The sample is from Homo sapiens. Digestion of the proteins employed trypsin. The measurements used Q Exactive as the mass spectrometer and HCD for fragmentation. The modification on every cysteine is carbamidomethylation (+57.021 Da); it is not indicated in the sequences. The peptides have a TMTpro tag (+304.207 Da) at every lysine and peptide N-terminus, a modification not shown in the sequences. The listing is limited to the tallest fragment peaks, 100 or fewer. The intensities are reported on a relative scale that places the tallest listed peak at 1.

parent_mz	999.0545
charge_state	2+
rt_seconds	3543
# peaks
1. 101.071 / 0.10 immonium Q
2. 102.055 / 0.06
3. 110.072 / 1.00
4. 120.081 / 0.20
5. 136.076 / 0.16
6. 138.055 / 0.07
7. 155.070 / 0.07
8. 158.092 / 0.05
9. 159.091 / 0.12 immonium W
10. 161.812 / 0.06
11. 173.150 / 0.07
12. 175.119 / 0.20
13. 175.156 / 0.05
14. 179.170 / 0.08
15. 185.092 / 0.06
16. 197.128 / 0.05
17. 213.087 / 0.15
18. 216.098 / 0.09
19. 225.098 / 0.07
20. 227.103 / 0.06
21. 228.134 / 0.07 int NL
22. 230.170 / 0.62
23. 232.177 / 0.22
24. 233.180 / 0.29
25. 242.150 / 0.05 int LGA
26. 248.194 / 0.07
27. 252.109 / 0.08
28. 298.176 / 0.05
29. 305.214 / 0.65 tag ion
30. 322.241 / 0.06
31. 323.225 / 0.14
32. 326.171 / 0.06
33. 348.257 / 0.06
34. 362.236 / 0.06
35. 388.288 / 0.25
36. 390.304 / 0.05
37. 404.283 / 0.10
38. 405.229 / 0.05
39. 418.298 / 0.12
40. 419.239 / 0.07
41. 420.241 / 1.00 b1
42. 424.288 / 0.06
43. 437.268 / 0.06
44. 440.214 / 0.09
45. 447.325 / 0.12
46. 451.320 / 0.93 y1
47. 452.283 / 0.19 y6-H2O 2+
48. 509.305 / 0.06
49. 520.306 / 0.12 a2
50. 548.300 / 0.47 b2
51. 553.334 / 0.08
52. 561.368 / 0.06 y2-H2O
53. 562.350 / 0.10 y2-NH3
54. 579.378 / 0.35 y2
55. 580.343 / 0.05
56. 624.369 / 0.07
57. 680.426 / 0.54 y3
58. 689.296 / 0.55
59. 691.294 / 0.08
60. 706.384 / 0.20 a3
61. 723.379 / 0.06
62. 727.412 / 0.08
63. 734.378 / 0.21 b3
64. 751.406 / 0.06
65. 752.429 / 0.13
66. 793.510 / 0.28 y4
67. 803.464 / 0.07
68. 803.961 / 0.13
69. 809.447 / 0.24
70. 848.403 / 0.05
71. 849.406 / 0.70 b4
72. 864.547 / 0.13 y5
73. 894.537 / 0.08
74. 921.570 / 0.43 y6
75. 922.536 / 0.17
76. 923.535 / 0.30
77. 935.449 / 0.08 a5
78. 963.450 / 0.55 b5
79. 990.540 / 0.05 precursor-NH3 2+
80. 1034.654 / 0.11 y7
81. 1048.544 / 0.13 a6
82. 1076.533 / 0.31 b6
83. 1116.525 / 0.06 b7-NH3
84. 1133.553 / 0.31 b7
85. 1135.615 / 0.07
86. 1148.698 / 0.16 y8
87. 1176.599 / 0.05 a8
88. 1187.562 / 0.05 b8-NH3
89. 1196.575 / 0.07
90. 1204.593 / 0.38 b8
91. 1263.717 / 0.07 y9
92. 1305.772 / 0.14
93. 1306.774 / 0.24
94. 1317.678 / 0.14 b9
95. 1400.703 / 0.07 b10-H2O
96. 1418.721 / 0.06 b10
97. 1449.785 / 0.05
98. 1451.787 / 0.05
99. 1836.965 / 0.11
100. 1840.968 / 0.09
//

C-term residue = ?
Lysine, K.

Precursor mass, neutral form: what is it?
Subtract 1.00728 from the m/z and multiply the result by 2: 1996.094 Da.

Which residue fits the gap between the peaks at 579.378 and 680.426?
The two peaks differ by 101.048; this matches threonine (T), residue mass 101.048.

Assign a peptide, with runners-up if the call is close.
1) DQWDNLGALTQK [99%]

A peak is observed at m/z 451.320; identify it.
That's y1 at m/z 451.320, in other words the last residue (K), charge 1+.

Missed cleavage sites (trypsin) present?
Zero missed sites.

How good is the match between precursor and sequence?
The m/z calculates to 999.0510, so the error is +3.5 ppm.